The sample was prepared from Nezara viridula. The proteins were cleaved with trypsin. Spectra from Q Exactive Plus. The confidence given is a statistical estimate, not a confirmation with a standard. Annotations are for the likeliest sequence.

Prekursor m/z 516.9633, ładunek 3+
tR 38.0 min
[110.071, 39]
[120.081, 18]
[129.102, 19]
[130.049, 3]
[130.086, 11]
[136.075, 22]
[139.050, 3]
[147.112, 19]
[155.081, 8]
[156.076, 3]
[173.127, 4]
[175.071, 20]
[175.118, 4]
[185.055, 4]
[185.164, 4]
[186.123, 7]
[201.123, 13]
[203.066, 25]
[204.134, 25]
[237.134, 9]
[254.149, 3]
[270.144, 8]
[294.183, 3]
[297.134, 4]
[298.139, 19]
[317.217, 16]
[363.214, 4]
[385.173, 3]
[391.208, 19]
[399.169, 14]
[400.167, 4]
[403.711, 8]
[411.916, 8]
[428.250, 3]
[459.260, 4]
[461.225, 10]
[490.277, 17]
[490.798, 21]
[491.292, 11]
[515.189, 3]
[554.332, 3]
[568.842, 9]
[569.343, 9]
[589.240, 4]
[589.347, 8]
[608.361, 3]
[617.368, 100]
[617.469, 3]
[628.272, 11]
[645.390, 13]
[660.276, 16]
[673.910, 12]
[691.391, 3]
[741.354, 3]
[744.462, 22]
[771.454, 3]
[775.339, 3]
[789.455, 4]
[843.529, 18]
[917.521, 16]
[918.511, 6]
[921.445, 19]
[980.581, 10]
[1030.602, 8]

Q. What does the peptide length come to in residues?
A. 15 residues in total.

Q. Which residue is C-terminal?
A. Lysine, written K.

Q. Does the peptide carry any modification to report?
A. Modifications to report: none.

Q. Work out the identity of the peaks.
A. 147.112 is y1 +K; 204.134 is y2 +G; 317.217 is y3 +I; 645.390 is y6 +SLQ; 744.462 is y7 +V; 843.529 is y8 +V; 980.581 is y9 +H; 490.798 is y9^2; 568.842 is y11^2 +GV; 617.368 is y12^2 +P; 411.916 is y12^3; 673.910 is y13^2 +L; 203.066 is b2 +DS; 129.102 is y1-H2O; 130.086 is y1-NH3; 186.123 is y2-H2O; 428.250 is y4-NH3; 608.361 is y12-H2O^2; 185.055 is b2-H2O; 298.139 is b3-H2O; 175.071 is a2; 155.081 is int(PG); 173.127 is int(SL-CO); 201.123 is int(SL); 237.134 is int(VH); 254.149 is int(PGV); 391.208 is int(PGVH); 490.277 is int(PGVHV); 589.347 is int(PGVHVV); 110.071 is imm H; 569.343 is y11^2 iso1

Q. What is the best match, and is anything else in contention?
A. DSLPGVHVVSLQIGK, 99%